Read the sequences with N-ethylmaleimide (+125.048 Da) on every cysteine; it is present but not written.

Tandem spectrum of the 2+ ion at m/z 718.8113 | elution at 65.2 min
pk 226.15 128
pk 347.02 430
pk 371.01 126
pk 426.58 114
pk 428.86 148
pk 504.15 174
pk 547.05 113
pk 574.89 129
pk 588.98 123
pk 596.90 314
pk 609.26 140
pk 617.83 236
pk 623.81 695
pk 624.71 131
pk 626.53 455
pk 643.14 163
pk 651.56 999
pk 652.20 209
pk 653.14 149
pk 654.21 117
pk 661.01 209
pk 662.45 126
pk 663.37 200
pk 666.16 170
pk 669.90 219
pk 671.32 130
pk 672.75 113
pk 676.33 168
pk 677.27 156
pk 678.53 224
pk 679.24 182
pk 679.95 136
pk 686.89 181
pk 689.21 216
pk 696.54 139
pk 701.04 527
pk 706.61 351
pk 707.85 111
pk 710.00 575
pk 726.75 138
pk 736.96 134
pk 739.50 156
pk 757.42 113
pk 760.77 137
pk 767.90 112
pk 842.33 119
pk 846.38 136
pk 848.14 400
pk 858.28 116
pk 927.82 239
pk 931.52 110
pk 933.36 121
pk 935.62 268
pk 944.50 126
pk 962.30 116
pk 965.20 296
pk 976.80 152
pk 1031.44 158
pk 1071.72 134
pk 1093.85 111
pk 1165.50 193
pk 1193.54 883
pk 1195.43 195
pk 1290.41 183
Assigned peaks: y9+ 1193.54; p-H2O++ 710.00; y3+ 347.02; y8+ 965.20; y6-NH3+ 663.37; b10+ 1290.41
Candidates, best first:
1. NECCGGYISLK [high, 98%]
Theoretical neutral mass: 1435.6112 Da | Precursor error: -2.2 ppm | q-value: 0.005

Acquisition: Cleaved with trypsin. Instrument and fragmentation method: Orbitrap Fusion Lumos, CID. Fragment masses are of low resolution, good to about 0.5 m/z.